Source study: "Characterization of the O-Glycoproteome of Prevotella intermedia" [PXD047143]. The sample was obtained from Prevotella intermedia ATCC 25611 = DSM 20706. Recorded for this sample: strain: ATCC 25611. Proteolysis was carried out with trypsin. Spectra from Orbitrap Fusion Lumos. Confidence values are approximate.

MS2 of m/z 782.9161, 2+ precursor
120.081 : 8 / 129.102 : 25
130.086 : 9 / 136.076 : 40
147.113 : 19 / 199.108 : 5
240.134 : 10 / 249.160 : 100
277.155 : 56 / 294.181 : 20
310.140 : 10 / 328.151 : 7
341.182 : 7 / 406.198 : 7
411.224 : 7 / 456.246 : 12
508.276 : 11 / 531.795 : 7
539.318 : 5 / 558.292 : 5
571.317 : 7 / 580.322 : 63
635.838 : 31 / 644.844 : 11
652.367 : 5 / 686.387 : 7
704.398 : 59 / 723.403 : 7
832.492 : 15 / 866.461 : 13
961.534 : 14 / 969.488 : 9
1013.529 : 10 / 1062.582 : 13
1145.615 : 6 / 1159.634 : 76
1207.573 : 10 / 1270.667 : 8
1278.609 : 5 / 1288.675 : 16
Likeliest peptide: YLEPTEKPVAE[Methyl]FK [high]
Mods: methylation on E11
Molecular formula: C74H113N15O22
Error: -0.5 ppm
Matched intensity: 89%
Cleavages seen: 9 of 12
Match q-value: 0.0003
Observed mass: 1563.818 Da
Order taken from the database: Y1-L2, P8-V9, A10-E11
Assignments: 147.113 y1; 294.181 y2; 508.276 y4; 704.398 y6; 832.492 y7; 961.534 y8; 1062.582 y9; 531.795 y9(2+); 1159.634 y10; 580.322 y10(2+); 1288.675 y11; 644.844 y11(2+); 277.155 b2; 406.198 b3; 129.102 y1-H2O; 130.086 y1-NH3; 686.387 y6-H2O; 571.317 y10-H2O(2+); 1270.667 y11-H2O; 635.838 y11-H2O(2+); 249.160 a2; 199.108 int. PT; 310.140 int. EPT-H2O; 328.151 int. EPT; 411.224 int. PVAE[Methyl]; 456.246 int. PTEK; 558.292 int. PVAE[Methyl]F; 652.367 int. PTEKPV; 120.081 imm F; 136.076 imm Y